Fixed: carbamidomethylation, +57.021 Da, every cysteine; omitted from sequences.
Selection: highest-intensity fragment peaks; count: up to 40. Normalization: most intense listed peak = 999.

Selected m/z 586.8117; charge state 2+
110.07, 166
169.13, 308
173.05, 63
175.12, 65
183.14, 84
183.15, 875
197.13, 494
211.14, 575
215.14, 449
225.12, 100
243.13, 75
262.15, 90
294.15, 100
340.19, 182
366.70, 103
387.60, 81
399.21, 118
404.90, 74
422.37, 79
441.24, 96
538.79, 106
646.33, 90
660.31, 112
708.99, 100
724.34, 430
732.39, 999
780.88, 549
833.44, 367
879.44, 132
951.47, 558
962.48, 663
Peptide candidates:
- PLETPHVHSR (almost certain)
Modified residues: none | Chemical formula: C51H81N17O15 | Bonds covered: 6 of 9 | Source protein: Lysosomal alpha-glucosidase (GAA, P10253) | Measured neutral mass: 1171.609 Da | Order not shown by the fragments: P1-L2, P5-V7
Peaks accounted for:
110.07	imm. H
175.12	y1
183.15	a2
211.14	b2
215.14	internal LE-CO
225.12	internal LE-H2O
243.13	internal LE
262.15	y2
340.19	b3
366.70	y6++
399.21	y3
441.24	b4
732.39	y6
833.44	y7
962.48	y8

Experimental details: Sample origin: Homo sapiens. The spectra were recorded with HCD fragmentation.